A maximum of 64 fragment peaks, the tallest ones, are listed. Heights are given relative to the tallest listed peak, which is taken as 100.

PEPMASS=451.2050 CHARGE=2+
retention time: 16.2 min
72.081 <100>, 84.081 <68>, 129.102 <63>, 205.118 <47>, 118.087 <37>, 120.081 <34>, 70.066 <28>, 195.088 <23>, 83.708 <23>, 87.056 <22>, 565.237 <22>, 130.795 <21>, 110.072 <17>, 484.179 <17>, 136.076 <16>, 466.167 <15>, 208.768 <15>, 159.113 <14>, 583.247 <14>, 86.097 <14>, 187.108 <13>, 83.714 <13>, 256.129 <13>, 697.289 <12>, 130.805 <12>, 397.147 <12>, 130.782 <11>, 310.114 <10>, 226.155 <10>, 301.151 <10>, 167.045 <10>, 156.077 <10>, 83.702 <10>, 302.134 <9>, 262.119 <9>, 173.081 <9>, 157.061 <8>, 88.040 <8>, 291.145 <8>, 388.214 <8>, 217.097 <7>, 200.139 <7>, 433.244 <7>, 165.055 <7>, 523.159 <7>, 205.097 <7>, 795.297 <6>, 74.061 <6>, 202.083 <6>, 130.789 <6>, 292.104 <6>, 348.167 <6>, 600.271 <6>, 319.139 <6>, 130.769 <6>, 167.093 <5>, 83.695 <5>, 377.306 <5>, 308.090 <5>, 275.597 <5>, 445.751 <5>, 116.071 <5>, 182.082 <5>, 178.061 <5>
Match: GHDSSVNSV, 0.99
Molecular formula: C35H56N12O16 | Calculated mass: 900.3937 Da | Share of listed intensity explained: 42% | Measured neutral mass: 900.395 Da | Residues the ladder does not order: G1-H2
Peak annotations: 72.08: imm(V), 87.06: imm(N), 88.04: imm(D), 110.07: imm(H), 118.09: y1, 167.09: a2, 187.11: y2-H2O, 195.09: b2, 205.12: y2, 292.10: b3-H2O, 301.15: y3-H2O, 302.13: y3-NH3, 310.11: b3, 397.15: b4, 466.17: b5-H2O, 484.18: b5, 565.24: b6-H2O, 583.25: b6, 697.29: b7

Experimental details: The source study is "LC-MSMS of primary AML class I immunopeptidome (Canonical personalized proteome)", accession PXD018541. Taxonomy: Homo sapiens. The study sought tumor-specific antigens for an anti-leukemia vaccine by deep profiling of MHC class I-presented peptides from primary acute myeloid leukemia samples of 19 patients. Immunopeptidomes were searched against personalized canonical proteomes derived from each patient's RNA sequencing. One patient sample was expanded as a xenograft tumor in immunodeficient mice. The sample: material: leukemic blasts; clinical group: acute myeloid leukemia; extract: MHC class I peptides. The peptides were measured without protease digestion. Instrument | Q Exactive HF.